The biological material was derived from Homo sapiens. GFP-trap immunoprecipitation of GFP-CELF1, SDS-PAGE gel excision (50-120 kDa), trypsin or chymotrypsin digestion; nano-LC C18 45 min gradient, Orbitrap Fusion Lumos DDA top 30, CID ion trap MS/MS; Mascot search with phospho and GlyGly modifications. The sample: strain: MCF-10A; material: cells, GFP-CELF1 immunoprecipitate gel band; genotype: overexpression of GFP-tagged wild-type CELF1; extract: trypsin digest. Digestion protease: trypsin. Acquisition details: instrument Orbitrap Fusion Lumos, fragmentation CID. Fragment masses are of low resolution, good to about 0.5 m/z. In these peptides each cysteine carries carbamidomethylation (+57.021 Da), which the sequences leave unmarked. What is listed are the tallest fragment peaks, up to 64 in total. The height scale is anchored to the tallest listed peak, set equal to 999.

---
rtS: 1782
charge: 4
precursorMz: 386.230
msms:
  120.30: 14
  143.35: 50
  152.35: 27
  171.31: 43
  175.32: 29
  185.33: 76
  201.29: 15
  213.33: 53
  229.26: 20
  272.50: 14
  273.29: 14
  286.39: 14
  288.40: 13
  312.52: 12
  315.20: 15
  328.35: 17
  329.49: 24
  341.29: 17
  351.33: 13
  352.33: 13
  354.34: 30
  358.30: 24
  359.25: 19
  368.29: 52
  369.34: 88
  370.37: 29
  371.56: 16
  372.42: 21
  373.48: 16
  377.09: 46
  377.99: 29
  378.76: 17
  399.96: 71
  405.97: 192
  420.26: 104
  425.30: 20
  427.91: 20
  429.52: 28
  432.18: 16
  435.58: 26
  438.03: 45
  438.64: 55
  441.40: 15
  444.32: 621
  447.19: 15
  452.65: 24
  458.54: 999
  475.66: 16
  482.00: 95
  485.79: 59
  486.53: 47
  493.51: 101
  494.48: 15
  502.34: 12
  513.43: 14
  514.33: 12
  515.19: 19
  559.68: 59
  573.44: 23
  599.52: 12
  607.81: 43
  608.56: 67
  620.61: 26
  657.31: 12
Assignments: 399.96 = y8^2+, 420.26 = b8-H2O^2+
Top candidate: TELNGKTLGILGLGR, probability 45% / other, probability 55%
Observed mass: 1540.891 Da